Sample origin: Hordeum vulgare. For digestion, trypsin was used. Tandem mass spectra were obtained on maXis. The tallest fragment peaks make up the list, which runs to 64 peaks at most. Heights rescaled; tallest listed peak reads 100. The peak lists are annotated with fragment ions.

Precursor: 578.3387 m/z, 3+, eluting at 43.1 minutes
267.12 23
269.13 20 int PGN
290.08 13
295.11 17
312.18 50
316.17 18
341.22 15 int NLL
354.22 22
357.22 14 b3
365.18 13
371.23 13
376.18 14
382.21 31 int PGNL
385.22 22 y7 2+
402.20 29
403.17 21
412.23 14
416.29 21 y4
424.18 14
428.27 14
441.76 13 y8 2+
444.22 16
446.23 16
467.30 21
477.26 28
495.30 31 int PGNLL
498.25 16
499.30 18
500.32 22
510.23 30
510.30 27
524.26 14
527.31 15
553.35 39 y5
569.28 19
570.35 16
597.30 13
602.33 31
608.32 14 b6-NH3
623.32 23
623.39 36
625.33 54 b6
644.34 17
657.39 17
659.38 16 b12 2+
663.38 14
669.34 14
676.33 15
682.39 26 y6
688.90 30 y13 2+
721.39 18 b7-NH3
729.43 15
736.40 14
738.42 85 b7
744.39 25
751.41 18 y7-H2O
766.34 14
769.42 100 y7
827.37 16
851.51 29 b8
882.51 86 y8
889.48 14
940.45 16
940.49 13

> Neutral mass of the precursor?
1731.994 Da = 3 × (m/z − 1.00728).

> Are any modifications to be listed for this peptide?
No modification to report.

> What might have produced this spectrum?
#1 DLKPGNLLISEHGVLK (very strong, 99%)

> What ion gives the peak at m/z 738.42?
m/z 738.42 corresponds to b7, i.e. the first 7 residues (DLKPGNL), charge 1+.

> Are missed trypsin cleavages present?
None.

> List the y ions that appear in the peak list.
y4, y5, y6, y7, y8 and y13.

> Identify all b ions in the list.
b3, b6, b7, b8 and b12.